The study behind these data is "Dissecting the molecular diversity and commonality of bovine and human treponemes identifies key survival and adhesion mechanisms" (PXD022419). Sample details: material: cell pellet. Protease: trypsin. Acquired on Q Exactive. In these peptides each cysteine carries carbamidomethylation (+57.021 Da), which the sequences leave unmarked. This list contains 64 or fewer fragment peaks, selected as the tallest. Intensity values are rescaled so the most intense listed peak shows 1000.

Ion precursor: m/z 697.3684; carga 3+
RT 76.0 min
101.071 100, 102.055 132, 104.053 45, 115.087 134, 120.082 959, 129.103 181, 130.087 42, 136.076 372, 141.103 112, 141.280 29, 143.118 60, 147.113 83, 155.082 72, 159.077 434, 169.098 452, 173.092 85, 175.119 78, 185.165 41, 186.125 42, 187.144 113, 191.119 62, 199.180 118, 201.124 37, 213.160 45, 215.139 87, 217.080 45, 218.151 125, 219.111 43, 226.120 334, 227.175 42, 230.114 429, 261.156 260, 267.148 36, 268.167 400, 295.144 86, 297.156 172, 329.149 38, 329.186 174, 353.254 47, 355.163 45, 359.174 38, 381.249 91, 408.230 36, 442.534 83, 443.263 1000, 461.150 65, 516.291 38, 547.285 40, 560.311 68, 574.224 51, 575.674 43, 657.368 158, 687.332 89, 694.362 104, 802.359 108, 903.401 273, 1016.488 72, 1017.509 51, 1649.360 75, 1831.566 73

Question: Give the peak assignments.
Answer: 147.113 = y1 +K | 218.151 = y2 +A | 443.263 = y4 +PQ | 687.332 = y6 +ED | 802.359 = y7 +D | 903.401 = y8 +T | 1016.488 = y9 +I | 159.077 = b2 +SA | 230.114 = b3 +A | 694.362 = b7 | 129.103 = y1-H2O | 130.087 = y1-NH3 | 201.124 = y2-NH3 | 329.186 = y3-NH3 | 359.174 = b4-H2O | 141.103 = PA-CO internal | 169.098 = PA internal | 185.165 = VI-CO internal | 187.144 = IT-CO internal | 191.119 = AF-CO internal | 199.180 = II-CO internal | 213.160 = VI internal | 215.139 = IT internal | 219.111 = AF internal | 226.120 = PQ internal | 227.175 = II internal | 267.148 = FF-CO internal | 268.167 = GIP internal | 295.144 = FF internal | 297.156 = PQA internal | 381.249 = IPAV internal | 461.150 = TDED internal | 101.071 = imm. Q | 102.055 = imm. E | 120.082 = imm. F

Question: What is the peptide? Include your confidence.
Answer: SAAFFGIPAVIITDEDPQAK (confidence 0.99)

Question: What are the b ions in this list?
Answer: b2, b3 and b7.

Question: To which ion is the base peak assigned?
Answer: The peak at m/z 443.263 is y4: the last 4 residues (PQAK), charge 1+.